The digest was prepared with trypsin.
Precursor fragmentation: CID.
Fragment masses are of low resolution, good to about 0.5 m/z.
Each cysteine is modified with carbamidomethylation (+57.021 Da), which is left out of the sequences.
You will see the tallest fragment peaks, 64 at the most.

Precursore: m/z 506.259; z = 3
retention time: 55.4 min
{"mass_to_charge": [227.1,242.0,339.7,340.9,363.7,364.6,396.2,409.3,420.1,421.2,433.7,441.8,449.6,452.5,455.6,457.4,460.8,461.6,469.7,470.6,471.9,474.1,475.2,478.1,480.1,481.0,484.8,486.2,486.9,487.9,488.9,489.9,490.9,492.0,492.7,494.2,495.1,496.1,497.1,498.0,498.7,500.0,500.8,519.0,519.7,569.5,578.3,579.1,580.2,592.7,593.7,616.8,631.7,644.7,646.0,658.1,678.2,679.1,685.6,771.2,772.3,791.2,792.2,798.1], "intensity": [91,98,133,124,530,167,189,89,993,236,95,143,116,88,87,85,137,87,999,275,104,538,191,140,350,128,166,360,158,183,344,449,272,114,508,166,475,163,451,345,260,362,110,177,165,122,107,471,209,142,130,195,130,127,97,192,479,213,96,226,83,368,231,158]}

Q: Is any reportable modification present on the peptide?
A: Yes. Present: oxidation on M4.

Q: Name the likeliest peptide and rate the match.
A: SHQM(ox)PELVVFWK
Conf.: 0.99
Other candidates: none found

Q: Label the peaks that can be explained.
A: 469.7 = b8^2+, 420.1 = b7^2+, 363.7 = b6^2+, 678.2 = y5, 579.1 = y4, 791.2 = y6, 500.0 = b4, 480.1 = y3, 792.2 = y6 13C, 679.1 = y5 13C, 580.2 = y4 13C, 396.2 = y6^2+, 519.0 = b9^2+, 592.7 = b10^2+, 460.8 = y7^2+ or b8-H2O^2+, 481.0 = y3 13C, 685.6 = b11^2+

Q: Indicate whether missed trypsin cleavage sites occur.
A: None.